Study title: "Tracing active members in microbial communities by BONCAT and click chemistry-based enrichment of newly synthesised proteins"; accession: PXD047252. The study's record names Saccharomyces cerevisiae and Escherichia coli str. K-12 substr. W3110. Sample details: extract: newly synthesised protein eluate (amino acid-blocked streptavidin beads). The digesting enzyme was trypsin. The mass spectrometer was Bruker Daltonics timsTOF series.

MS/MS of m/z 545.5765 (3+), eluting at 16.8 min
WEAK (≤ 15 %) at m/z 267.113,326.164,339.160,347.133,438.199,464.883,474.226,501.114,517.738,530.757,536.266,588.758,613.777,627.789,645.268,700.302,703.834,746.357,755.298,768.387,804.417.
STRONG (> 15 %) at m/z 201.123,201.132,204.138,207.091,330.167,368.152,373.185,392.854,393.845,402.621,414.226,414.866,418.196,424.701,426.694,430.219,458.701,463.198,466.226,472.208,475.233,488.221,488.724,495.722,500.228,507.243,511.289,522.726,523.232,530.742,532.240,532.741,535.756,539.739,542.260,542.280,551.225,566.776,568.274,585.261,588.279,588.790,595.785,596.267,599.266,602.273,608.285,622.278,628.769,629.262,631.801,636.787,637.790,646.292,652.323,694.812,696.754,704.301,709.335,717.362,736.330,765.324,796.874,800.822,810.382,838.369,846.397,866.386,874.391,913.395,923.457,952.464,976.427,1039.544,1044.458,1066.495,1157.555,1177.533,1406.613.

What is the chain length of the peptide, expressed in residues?
Length: 13 residues.

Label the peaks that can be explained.
755.30 [y6], 588.76 [y9^2+ +HQR], 1406.61 [y11 +TE], 330.17 [b3 +DLT], 596.27 [b5 +EH], 1066.50 [b9], 602.27 [b10^2+ +H], 551.23 [y4-18], 694.81 [y11-18^2+], 636.79 [b11-18^2+], 201.12 [a2], 568.27 [a5]

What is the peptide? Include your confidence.
DLTEHQRGEHSYY
Match confidence: firm

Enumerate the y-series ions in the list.
y6, y9 and y11.

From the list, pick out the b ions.
b3, b5, b9 and b10.

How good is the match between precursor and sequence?
The deviation from the calculated m/z of 545.5780 is -2.7 ppm.

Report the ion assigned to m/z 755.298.
Peak at m/z 755.298, assigned y6: the last 6 residues (GEHSYY), charge 1+.